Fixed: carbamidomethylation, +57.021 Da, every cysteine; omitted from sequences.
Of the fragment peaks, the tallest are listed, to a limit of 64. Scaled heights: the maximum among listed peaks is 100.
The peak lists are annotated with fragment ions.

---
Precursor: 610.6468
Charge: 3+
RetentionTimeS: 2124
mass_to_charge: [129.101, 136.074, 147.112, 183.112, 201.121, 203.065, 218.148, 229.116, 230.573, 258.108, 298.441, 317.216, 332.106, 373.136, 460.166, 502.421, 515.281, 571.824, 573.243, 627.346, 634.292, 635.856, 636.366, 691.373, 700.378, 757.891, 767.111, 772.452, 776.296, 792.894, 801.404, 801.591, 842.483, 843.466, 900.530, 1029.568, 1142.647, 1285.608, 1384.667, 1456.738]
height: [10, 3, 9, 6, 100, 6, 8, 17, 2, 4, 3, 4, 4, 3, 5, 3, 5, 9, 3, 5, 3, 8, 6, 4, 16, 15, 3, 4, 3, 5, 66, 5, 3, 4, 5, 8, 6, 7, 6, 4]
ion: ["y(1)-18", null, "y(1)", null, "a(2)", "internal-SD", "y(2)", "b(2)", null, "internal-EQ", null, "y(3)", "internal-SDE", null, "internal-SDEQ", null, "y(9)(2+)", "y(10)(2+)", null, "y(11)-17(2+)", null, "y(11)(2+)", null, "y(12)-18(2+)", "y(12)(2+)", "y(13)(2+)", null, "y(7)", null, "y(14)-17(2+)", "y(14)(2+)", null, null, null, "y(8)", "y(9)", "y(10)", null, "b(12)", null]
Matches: {"DLSDEQIEQLRGEVAK": "confident"}
Mods: none; Intensity explained: 85%; Bond coverage: 12 of 15

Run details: Enzymatic digestion was performed using trypsin. The mass spectrometer used was Orbitrap Exploris 480, with HCD as the fragmentation method.